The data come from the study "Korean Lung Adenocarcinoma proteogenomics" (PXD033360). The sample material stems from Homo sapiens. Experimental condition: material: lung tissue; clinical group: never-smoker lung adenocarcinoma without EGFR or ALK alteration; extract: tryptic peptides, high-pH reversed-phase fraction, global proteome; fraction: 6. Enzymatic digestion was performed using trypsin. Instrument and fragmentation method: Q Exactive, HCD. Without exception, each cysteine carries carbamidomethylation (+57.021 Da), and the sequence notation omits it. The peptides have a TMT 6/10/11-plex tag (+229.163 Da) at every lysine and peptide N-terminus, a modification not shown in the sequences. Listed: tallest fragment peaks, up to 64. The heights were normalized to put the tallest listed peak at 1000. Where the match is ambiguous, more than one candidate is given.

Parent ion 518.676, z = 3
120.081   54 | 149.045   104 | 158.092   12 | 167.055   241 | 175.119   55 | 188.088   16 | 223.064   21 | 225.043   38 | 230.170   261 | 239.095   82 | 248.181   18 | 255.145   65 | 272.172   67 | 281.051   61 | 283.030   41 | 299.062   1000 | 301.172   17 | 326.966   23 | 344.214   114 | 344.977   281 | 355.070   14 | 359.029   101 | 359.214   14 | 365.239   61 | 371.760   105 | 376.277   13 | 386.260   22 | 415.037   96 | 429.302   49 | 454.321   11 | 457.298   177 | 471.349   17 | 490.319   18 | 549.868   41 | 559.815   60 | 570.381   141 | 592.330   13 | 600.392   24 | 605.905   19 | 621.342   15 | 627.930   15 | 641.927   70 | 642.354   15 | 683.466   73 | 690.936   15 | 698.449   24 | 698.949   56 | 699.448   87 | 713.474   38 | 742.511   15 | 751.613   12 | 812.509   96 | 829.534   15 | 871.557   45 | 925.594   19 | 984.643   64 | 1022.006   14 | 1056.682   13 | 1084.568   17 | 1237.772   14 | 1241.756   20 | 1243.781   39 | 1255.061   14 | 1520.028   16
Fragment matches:
y1: 175.119
y2: 272.172
y4: 742.511
y4²⁺: 371.760
y5: 871.557
y6: 984.643
y8²⁺: 605.905
b1: 344.214
b2: 457.298
b3: 570.381
b4: 683.466
b5: 812.509
b6: 925.594
b7²⁺: 641.927
y1-NH3: 158.092
y2-NH3: 255.145
a2: 429.302
internal-ELK: 600.392
internal-LELK: 713.474
intact tag: 230.170
Ranked matches:
#1 NLILELKPR (prob. 99%)
Modifications: only the fixed ones
Elemental formula: C66[13C]8H130N16[15N]2O17
Calculated mass: 1553.0070 Da
Protein: Unconventional myosin-Va (MYO5A, Q9Y4I1)
Residues: 1490-1498
Organism: Homo sapiens